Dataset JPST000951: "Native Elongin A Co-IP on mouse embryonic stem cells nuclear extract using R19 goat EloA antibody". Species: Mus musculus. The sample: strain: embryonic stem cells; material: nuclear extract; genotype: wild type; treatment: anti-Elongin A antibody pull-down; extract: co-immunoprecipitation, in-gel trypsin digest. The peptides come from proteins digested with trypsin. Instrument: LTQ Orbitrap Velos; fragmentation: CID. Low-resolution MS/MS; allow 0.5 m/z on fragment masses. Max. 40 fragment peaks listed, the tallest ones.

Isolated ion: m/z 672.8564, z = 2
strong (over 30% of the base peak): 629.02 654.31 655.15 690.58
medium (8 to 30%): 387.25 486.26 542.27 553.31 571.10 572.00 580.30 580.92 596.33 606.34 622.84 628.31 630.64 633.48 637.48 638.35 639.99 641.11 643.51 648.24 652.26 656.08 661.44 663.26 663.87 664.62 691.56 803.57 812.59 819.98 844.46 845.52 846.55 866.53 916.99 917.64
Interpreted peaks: [(387.25, "y3"), (486.26, "y4"), (542.27, "b5"), (580.30, "y10^2+"), (633.48, "y5"), (638.35, "b6-NH3"), (655.15, "b6"), (656.08, "b6 13C"), (663.87, "precursor-H2O^2+"), (690.58, "y6"), (691.56, "y6 13C"), (803.57, "y7"), (917.64, "y8")]
Hits: {"GQQNNIGM[+15.9949]VVIR": "99%"}
Mods: oxidation on M8
Formula: C55H97N19O18S
Monoisotopic mass: 1343.6980 Da
Error: +0.2 ppm
Order not shown by the fragments: G1-Q2, Q3-N4, V10-R12